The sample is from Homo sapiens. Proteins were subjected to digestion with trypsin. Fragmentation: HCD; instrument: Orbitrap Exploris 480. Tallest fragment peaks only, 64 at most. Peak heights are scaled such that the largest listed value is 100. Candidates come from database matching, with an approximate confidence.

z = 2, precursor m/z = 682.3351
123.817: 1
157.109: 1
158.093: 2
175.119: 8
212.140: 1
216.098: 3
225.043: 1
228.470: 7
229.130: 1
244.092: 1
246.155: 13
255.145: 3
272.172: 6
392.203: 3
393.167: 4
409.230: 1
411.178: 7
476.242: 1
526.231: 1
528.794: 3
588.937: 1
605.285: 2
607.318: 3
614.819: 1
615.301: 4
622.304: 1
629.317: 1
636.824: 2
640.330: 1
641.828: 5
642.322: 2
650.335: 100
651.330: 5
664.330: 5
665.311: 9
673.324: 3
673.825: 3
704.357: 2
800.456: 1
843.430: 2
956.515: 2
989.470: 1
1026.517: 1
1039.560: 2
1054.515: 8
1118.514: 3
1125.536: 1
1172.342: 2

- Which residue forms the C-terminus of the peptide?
  Arginine [R].

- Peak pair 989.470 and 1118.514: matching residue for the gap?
  The match is glutamate (E): gap 129.044, residue mass 129.043.

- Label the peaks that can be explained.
  157.109: y1-H2O, 158.093: y1-NH3, 175.119: y1, 216.098: a2, 229.130: y2-NH3, 244.092: b2, 246.155: y2, 476.242: y4, 605.285: y5, 650.335: p-CH4SO²⁺, 673.324: p-H2O²⁺, 673.825: p-NH3²⁺, 704.357: y6, 843.430: y7-NH3, 956.515: y8-NH3, 989.470: b8, 1054.515: b9-CH4SO, 1118.514: b9

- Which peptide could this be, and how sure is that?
  NEM[+15.9949]LRVETEAR [99%]

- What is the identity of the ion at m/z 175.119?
  At m/z 175.119: y1, corresponding to the last residue (R), charge 1+.

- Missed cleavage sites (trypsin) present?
  n = 1; after R5.